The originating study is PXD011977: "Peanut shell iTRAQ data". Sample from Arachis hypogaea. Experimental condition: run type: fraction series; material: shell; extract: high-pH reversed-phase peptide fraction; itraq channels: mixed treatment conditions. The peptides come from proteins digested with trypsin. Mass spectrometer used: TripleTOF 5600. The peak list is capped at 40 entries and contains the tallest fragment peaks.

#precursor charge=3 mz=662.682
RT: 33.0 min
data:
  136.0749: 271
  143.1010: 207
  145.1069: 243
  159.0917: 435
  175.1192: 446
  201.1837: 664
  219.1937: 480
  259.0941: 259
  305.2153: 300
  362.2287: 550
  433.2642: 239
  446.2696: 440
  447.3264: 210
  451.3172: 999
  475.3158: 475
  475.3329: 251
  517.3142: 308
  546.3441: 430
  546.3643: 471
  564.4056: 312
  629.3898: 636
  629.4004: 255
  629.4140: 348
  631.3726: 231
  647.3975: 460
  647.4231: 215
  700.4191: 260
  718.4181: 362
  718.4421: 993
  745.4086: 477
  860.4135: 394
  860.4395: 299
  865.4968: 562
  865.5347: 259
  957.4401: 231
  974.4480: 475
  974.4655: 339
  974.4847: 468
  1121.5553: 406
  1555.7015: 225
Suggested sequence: [iTRAQ8plex]-GLATAFFNDNNASLAR
Assignment confidence: 99%
Molecular formula: C80[13C]7H136N25[15N]O27
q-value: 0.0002
Neutral mass: 1985.024 Da
Fragment matches:
175.1192,y1
305.2153,whole tag
362.2287,b1
446.2696,y4
447.3264,a2
475.3158,b2
517.3142,y5
546.3643,b3
629.3898,b4-H2O
647.3975,b4
700.4191,b5-H2O
718.4421,b5
745.4086,y7
860.4135,y8
865.4968,b6
957.4401,y9-NH3
974.4655,y9
1121.5553,y10